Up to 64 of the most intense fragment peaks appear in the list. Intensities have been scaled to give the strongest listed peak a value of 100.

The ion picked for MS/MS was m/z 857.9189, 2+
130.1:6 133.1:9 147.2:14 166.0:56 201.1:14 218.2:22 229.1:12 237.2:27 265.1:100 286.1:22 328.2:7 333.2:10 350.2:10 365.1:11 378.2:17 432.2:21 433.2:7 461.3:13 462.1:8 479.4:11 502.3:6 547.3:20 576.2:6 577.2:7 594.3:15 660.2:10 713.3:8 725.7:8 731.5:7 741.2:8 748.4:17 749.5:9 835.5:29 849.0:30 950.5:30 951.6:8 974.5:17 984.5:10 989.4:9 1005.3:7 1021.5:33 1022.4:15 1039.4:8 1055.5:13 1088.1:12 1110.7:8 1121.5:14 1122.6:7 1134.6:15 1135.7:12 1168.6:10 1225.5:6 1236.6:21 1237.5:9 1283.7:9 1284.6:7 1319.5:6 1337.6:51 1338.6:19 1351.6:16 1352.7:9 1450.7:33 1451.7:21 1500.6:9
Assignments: 147.2 [y1 +K], 218.2 [y2 +A], 333.2 [y3 +D], 432.2 [y4 +V], 547.3 [y5 +D], 731.5 [y7 +AI], 974.5 [y9 +DQ], 1121.5 [y10 +F], 1236.6 [y11 +D], 1337.6 [y12 +T], 1450.7 [y13 +L], 166.0 [b1 +(+27.99)-H], 265.1 [b2 +V], 378.2 [b3 +L], 594.3 [b5 +TD], 984.5 [b8 +FDQ], 1055.5 [b9 +A], 1168.6 [b10 +I], 1283.7 [b11 +D], 130.1 [y1-NH3], 201.1 [y2-NH3], 1319.5 [y12-H2O], 461.3 [b4-H2O], 577.2 [b5-NH3], 237.2 [a2], 350.2 [a3], 660.2 [y6 or y12-H2O(2+)], 849.0 [precursor-H2O(2+)], 433.2 [y4 M+1], 1122.6 [y10 M+1], 1237.5 [y11 M+1], 1284.6 [b11 M+1], 1338.6 [y12 M+1], 1451.7 [y13 M+1]
Leading candidate: (+27.99)-HVLTDFDQAIDVDAK (prob. 0.90)
Matched intensity: 64% | Bonds covered: 13 of 14 | Measured neutral mass: 1713.823 Da | Order not fixed by the main ion series: D7-Q8

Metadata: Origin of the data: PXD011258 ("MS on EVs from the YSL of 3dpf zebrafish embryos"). Sample source (organism): Danio rerio. The sample: material: extracellular vesicles. For digestion, trypsin was used. Acquisition details: instrument LTQ Orbitrap, fragmentation HCD. Fragments were measured at unit resolution, so match them within 0.5 m/z.